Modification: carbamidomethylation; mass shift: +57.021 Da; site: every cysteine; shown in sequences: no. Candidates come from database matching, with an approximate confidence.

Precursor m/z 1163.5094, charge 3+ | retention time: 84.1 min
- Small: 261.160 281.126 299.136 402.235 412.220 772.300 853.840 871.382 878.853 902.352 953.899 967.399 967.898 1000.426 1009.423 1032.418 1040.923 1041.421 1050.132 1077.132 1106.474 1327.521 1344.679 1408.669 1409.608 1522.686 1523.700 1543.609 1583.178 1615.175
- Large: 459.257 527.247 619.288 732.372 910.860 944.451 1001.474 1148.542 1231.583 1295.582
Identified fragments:
mz,ion
402.235,y4
459.257,y5
619.288,y6
732.372,y7
944.451,y9
1001.474,y10
1148.542,y11
1295.582,y12
1408.669,y13
261.160,b2
1040.923,b18++
1231.583,y12-CH4SO
1000.426,y18-NH3++
1032.418,b18-NH3++
281.126,int(PNS-H2O)
299.136,int(PNS)
412.220,int(PNSL)
527.247,int(PNSLD)
1041.421,b18++ M+1
Plausible peptides:
#1 LFPNSLDQTDM(ox)HGDSEYNIM(ox)FGPDICGPGTK 90%
Formula: C149H222N38O53S3 | Theoretical neutral mass: 3487.5007 Da | Precursor error: +1.6 ppm | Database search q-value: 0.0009

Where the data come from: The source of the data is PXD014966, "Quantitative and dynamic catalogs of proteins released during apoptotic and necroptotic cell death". This sample is of Homo sapiens origin. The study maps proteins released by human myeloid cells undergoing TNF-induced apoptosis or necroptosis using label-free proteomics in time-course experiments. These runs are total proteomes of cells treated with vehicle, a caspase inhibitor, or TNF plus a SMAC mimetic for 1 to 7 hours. Peptides were generated by digestion with trypsin. Ion dissociation was performed by HCD.